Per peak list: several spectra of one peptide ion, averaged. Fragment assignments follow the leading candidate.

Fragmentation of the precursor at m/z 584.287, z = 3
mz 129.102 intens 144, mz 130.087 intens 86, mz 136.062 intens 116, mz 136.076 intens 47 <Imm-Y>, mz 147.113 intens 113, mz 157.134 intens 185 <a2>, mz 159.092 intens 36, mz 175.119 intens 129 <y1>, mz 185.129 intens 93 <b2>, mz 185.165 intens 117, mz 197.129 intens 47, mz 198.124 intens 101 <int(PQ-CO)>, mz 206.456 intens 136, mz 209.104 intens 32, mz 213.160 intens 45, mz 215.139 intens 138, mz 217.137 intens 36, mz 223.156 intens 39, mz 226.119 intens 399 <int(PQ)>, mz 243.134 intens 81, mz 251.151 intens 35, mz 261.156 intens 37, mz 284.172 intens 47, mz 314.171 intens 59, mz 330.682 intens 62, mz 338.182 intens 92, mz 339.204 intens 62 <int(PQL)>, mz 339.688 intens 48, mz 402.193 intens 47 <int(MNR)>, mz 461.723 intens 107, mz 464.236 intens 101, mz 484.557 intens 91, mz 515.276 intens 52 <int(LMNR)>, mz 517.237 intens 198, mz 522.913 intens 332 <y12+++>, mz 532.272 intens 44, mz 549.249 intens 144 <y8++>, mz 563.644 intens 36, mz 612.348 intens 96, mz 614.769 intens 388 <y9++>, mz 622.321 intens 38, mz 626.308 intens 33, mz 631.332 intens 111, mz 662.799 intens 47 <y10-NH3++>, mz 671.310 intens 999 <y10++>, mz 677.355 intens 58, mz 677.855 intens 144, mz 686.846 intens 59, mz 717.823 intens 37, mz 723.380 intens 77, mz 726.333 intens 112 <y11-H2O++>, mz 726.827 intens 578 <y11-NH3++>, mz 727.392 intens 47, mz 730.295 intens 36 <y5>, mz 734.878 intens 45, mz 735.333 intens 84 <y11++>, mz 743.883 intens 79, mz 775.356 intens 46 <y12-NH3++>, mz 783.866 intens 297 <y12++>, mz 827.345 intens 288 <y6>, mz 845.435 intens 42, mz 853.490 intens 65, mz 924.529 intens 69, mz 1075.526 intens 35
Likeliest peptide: LAPQLMNRPPQY[Phospho]SR (likely, 80%) / LAPQLMNRPPQYS[Phospho]R (long shot, 20%)
Too few site-determining ions to place the modification firmly.
Protein: Uncharacterized protein YbjC (ybjC, P46119)
Position in protein: 71-84
Protein's organism: Escherichia coli

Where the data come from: The biological material was derived from Escherichia coli. Fragmentation mode: HCD.